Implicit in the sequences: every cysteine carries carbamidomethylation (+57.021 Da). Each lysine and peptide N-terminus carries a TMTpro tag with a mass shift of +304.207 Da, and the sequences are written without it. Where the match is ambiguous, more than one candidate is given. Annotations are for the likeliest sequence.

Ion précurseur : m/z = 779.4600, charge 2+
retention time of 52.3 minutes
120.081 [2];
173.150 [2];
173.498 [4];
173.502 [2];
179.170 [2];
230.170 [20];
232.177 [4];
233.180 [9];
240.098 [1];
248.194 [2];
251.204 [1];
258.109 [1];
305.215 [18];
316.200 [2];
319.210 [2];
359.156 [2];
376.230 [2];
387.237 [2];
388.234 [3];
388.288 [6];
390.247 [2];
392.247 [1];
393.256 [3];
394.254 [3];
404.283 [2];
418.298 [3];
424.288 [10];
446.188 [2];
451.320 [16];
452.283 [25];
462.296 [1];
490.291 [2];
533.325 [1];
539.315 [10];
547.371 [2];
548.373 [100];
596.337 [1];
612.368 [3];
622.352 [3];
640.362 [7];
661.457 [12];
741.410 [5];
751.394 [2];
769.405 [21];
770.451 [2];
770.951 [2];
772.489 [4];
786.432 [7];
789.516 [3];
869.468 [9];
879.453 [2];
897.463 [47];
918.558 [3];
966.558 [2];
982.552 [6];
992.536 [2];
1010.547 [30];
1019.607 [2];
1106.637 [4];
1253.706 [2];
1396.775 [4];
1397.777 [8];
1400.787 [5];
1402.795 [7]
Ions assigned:
| m/z | ion |
|---|---|
| 120.081 | immonium F |
| 240.098 | internal-EQ-18 |
| 258.109 | internal-EQ |
| 305.215 | cleaved tag |
| 359.156 | internal-TEQ |
| 424.288 | a1 |
| 446.188 | internal-STEQ |
| 451.320 | y1 |
| 452.283 | b1 |
| 539.315 | b2 |
| 548.373 | y2 |
| 612.368 | a3 |
| 622.352 | b3-18 |
| 640.362 | b3 |
| 661.457 | y3 |
| 741.410 | a4 |
| 751.394 | b4-18 |
| 769.405 | b4 |
| 770.451 | p-18^2 |
| 770.951 | p-17^2 |
| 772.489 | y4-17 |
| 789.516 | y4 |
| 869.468 | a5 |
| 879.453 | b5-18 |
| 897.463 | b5 |
| 918.558 | y5 |
| 982.552 | a6 |
| 992.536 | b6-18 |
| 1010.547 | b6 |
| 1019.607 | y6 |
| 1106.637 | y7 |
Proposed peptide: FSTEQLPK (almost certain)
Mods: only the fixed ones
Formula: C59[13C]14H118N12[15N]4O20
Precursor error: -0.3 ppm
Share of listed intensity explained: 75%
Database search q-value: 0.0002
Measured neutral mass: 1556.905 Da
Stretches of unproven order: none

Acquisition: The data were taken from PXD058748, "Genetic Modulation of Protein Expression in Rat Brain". The sample was taken from Rattus norvegicus. Experimental condition: material: whole brain. Protease for the digest: trypsin. Setup: Orbitrap Fusion, HCD.